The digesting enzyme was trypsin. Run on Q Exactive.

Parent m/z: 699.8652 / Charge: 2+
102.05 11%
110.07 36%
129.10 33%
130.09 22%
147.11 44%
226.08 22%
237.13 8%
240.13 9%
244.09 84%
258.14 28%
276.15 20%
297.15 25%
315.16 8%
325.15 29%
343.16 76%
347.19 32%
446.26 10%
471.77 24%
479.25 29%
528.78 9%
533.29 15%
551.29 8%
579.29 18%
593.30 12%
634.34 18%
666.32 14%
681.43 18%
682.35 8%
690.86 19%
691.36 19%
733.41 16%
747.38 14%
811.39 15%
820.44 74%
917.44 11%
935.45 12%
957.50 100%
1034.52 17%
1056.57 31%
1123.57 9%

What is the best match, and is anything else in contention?
#1 ENVVHSVTSVAEK | 99%

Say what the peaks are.
102.05 = a1, 110.07 = Imm-H, 129.10 = y1-H2O, 130.09 = y1-NH3, 147.11 = y1, 226.08 = b2-H2O, 237.13 = VH internal, 244.09 = b2, 258.14 = y2-H2O, 276.15 = y2, 315.16 = a3, 325.15 = b3-H2O, 343.16 = b3, 347.19 = y3, 446.26 = y4, 479.25 = y9²⁺, 528.78 = y10²⁺, 533.29 = y5, 551.29 = a5, 579.29 = b5, 634.34 = y6, 666.32 = b6, 690.86 = p-H2O²⁺, 691.36 = p-H2O²⁺+i, 733.41 = y7, 747.38 = b7-H2O, 820.44 = y8, 935.45 = b9-H2O, 957.50 = y9, 1034.52 = b10-H2O, 1056.57 = y10, 1123.57 = b11

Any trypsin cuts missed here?
None.